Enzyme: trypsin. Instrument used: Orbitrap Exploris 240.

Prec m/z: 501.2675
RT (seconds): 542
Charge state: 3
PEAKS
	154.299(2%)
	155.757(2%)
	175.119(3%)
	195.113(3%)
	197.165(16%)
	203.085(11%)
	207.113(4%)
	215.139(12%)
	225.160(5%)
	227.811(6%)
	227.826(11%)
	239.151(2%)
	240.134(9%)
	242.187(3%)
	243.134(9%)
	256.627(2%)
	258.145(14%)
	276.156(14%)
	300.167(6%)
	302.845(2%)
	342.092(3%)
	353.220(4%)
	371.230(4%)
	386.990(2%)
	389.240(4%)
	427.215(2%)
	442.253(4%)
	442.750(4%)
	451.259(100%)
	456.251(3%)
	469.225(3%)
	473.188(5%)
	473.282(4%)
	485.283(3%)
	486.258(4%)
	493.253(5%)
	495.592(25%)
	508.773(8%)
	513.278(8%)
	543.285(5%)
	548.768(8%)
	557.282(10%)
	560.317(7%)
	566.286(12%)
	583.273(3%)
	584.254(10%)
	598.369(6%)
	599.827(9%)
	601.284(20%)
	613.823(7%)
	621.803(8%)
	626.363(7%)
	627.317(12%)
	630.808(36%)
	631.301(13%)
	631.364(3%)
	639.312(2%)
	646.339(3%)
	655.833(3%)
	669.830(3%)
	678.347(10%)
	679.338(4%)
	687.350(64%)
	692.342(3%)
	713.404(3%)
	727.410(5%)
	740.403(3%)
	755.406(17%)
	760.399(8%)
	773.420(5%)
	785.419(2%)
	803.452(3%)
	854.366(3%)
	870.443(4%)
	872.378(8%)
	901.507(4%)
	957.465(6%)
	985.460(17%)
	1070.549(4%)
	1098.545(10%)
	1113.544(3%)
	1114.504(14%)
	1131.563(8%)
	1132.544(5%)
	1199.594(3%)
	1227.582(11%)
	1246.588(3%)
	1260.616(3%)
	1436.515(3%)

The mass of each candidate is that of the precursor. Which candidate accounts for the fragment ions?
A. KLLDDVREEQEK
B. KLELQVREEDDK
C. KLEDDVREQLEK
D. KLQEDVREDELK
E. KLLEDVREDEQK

C

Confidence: 99%
Identified fragments: 215.139 -> int(LE-CO); 225.160 -> b_2-NH3; 242.187 -> b_2; 243.134 -> int(LE); 258.145 -> y_2-H2O; 276.156 -> y_2; 353.220 -> b_3-H2O; 371.230 -> b_3; 389.240 -> y_3; 442.253 -> y_7-H2O²⁺; 442.750 -> y_7-NH3²⁺; 451.259 -> y_7²⁺; 469.225 -> b_4-NH3; 473.188 -> int(LEDD); 486.258 -> b_4; 493.253 -> b_8²⁺; 495.592 -> parent-NH3³⁺; 508.773 -> y_8²⁺; 513.278 -> int(VREQ); 548.768 -> b_9-NH3²⁺; 557.282 -> b_9²⁺; 566.286 -> y_9²⁺; 583.273 -> b_5-H2O; 584.254 -> b_5-NH3; 601.284 -> b_5; 613.823 -> b_10²⁺; 621.803 -> y_10-H2O²⁺; 630.808 -> y_10²⁺; 646.339 -> y_5; 669.830 -> b_11-NH3²⁺; 678.347 -> b_11²⁺; 687.350 -> y_11²⁺; 785.419 -> y_6-NH3; 901.507 -> y_7; 1113.544 -> b_9; 1131.563 -> y_9; 1260.616 -> y_10